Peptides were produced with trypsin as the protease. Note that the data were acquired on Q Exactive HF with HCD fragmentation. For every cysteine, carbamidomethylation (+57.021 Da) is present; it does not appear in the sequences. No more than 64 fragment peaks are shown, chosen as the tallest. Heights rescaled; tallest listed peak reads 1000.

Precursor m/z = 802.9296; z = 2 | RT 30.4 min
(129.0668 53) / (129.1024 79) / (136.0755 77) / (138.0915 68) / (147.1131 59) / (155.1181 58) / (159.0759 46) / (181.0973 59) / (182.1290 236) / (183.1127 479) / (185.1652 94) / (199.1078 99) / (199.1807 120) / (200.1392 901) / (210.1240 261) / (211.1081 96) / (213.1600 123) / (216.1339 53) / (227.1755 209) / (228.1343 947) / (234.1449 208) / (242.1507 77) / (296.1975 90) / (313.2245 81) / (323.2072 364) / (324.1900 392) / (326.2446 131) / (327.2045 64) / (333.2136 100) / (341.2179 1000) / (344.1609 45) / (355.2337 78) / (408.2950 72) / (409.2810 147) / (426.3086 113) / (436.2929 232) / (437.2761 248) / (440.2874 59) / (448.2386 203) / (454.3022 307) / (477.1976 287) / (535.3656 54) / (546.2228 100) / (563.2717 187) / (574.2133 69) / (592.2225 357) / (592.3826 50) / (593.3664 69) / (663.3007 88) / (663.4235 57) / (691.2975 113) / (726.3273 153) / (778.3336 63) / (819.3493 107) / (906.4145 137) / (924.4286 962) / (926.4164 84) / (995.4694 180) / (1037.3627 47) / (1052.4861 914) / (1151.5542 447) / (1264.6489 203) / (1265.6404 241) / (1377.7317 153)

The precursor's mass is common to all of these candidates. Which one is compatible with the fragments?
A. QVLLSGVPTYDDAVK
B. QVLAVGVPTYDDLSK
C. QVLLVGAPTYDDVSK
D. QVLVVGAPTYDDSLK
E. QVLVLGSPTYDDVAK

Answer C: QVLLVGAPTYDDVSK. Count the b and y ions that match: 7 for A, 6 for B, 15 for C, 6 for D and 8 for E.

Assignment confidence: 99%
Peak labels:
| m/z | ion |
|---|---|
| 129.0668 | internal-GA |
| 129.1024 | y1-H2O |
| 136.0755 | immonium Y |
| 147.1131 | y1 |
| 181.0973 | internal-PT-H2O |
| 185.1652 | internal-VL-CO |
| 199.1078 | internal-PT |
| 199.1807 | internal-LL-CO |
| 200.1392 | a2 |
| 210.1240 | b2-H2O |
| 211.1081 | b2-NH3 |
| 213.1600 | internal-VL |
| 216.1339 | y2-H2O |
| 227.1755 | internal-LL |
| 228.1343 | b2 |
| 234.1449 | y2 |
| 313.2245 | a3 |
| 323.2072 | b3-H2O |
| 324.1900 | b3-NH3 |
| 326.2446 | internal-VLL |
| 333.2136 | y3 |
| 341.2179 | b3 |
| 426.3086 | a4 |
| 436.2929 | b4-H2O |
| 437.2761 | b4-NH3 |
| 448.2386 | y4 |
| 454.3022 | b4 |
| 477.1976 | internal-PTYD |
| 535.3656 | b5-H2O |
| 563.2717 | y5 |
| 592.2225 | internal-PTYDD |
| 592.3826 | b6-H2O |
| 593.3664 | b6-NH3 |
| 663.4235 | b7-H2O |
| 691.2975 | internal-PTYDDV |
| 726.3273 | y6 |
| 906.4145 | y8-H2O |
| 924.4286 | y8 |
| 995.4694 | y9 |
| 1052.4861 | y10 |
| 1151.5542 | y11 |
| 1264.6489 | y12 |
| 1377.7317 | y13 |